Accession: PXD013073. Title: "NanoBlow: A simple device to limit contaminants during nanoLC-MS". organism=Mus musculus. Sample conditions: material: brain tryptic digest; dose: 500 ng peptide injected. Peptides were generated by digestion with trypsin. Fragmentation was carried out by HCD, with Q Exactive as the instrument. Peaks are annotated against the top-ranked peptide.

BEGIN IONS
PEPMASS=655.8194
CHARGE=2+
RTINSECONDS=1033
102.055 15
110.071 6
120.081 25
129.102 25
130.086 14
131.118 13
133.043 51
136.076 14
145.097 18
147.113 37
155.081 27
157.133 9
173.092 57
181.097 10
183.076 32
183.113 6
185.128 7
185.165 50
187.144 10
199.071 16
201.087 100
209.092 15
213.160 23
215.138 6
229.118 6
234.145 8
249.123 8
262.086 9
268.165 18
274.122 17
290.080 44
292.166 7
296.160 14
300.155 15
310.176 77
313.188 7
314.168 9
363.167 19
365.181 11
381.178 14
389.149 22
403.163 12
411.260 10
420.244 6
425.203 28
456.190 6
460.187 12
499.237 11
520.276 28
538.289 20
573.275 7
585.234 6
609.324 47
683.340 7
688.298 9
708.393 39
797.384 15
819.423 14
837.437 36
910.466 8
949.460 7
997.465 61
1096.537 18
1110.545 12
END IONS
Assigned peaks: 102.055 [a1], 129.102 [y1-H2O], 130.086 [y1-NH3], 133.043 [immonium C(cam)], 136.076 [immonium Y], 147.113 [y1], 157.133 [int(AI-CO)], 173.092 [a2], 183.076 [b2-H2O], 185.128 [int(AI)], 201.087 [b2], 229.118 [int(EV)], 262.086 [int(C(+57.02)E-CO)], 274.122 [int(IC(+57.02))], 290.080 [int(C(+57.02)E)], 292.166 [y2-H2O], 296.160 [b3-H2O], 300.155 [int(EVA)], 310.176 [y2], 314.168 [b3], 389.149 [int(C(+57.02)EV)], 403.163 [int(IC(+57.02)E)], 425.203 [y3], 456.190 [b4-H2O], 460.187 [int(C(+57.02)EVA)], 499.237 [y8++], 520.276 [y4-H2O], 538.289 [y4], 585.234 [b5-H2O], 609.324 [y5], 708.393 [y6], 819.423 [y7-H2O], 837.437 [y7], 997.465 [y8], 1110.545 [y9]
Peptide candidates:
* EAIC(+57.02)EVALDYK [confident]
Modified residues: carbamidomethylation on C4
Chemical formula: C57H91N13O20S
Calculated mass: 1309.6224 Da
Error: +1.4 ppm
Share of listed intensity explained: 70%
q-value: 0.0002
Protein: Spectrin beta chain, non-erythrocytic 1 (Sptbn1, Q62261)
Location: 2258-2268
Species: Mus musculus
Order taken from the database: E1-A2